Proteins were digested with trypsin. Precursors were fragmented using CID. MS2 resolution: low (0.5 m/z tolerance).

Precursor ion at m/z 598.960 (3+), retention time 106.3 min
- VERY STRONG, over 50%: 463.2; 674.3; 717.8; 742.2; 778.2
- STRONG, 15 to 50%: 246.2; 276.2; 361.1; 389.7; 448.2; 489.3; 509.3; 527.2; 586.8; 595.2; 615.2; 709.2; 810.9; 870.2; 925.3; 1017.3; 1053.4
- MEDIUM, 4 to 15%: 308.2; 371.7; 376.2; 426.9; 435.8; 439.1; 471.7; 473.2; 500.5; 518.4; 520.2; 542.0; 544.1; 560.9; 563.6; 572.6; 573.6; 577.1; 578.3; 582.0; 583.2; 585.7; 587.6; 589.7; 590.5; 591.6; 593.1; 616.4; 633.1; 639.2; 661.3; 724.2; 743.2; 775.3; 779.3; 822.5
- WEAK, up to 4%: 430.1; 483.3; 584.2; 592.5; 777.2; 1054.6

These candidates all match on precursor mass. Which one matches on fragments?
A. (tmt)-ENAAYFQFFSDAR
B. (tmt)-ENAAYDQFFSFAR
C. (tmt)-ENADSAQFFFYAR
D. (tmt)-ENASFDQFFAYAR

Answer: A

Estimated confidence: very high, 99%
Ion assignments: y2 (246.2); y3 (361.1); y6^2+ (371.7); b5^2+ (389.7); y4-H2O (430.1); y7^2+ (435.8); y4 (448.2); b6^2+ (463.2); b2 (473.2); y8^2+ (509.3); b7^2+ (527.2); b3 (544.1); y5-H2O (577.1); y5-H2O iso1 (578.3); y9^2+ (590.5); prec-H2O^3+ (593.1); y5 (595.2); b4 (615.2); b4 iso1 (616.4); b9^2+ (674.3); b10^2+ (717.8); y6-H2O (724.2); y6 (742.2); y6 iso1 (743.2); b11^2+ (775.3); b5 (778.2); b5 iso1 (779.3); b12^2+ (810.9); y7 (870.2); b6 (925.3); y8 (1017.3); b7 (1053.4); b7 iso1 (1054.6)